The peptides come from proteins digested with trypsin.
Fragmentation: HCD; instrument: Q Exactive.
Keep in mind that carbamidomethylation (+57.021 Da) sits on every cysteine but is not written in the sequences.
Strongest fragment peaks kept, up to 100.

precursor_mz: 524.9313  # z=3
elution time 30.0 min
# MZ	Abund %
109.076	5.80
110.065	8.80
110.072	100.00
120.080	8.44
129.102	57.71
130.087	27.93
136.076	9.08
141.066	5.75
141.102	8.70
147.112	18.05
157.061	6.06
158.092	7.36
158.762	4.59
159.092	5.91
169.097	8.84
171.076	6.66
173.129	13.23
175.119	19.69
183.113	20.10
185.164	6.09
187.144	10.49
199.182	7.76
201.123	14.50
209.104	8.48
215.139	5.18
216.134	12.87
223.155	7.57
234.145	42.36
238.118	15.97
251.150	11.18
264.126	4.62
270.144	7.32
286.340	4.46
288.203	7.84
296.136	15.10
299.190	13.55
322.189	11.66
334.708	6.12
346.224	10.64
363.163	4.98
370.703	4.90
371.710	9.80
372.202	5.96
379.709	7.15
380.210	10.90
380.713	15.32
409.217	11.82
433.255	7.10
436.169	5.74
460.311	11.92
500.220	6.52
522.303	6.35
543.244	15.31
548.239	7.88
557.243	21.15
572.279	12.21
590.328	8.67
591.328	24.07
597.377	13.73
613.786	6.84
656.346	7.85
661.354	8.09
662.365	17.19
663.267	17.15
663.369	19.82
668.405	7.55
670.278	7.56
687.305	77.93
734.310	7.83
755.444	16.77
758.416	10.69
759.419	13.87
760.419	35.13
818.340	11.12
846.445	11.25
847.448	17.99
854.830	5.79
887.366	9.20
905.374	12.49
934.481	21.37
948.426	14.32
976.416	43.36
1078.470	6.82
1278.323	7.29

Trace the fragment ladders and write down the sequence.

For the precursor at m/z 524.9313 in charge state 3+, the neutral mass is 1571.772 Da.

y series (read from the C-terminus; start 19.018, water plus a proton):
y1 147.112: +128.094 = K
y2 234.145: +87.033 = S
y4 460.311: +226.166 = a gap consistent with L/I + L/I
y5 597.377: +137.066 = H
y6 668.405: +71.028 = A
y7 755.444: +87.039 = S
The last y ion falls 817.34 short of MH+, which corresponds to a gap, not read here

b ions, from the N-terminus, starting at a proton (1.007):
b 372.202: +371.195 = a gap, not read here
b 572.279: +200.077 = a gap consistent with A + E
b 687.305: +115.026 = D
b 818.340: +131.035 = M
b 905.374: +87.034 = S
b 976.416: +71.042 = A

The steps fix <371.195><200.077>DMSAH<226.166>SK, where a mass stands for residues that they leave open.

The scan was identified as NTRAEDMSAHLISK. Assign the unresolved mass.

- NTR: calculated 371.192, observed 371.195
- AE: calculated 200.080, observed 200.077
- LI: calculated 226.168, observed 226.166
Total: 1571.773 Da calculated, 1571.772 Da from the precursor.

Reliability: 99%
Identified fragments:
110.072 imm. H
129.102 y1-H2O
130.087 y1-NH3
147.112 y1
173.129 int IS-CO
183.113 int IS-H2O
201.123 int IS
209.104 int AH
216.134 y2-H2O
223.155 int HL-CO
234.145 y2
251.150 int HL
296.136 int SAH
299.190 y5^2
322.189 int AHL
334.708 y6^2
372.202 b3
409.217 int SAHL
460.311 y4
548.239 b10-H2O^2
557.243 b10^2
572.279 b5
597.377 y5
613.786 b11^2
668.405 y6
670.278 b6-NH3
687.305 b6
755.444 y7
818.340 b7
887.366 b8-H2O
905.374 b8
948.426 a9
976.416 b9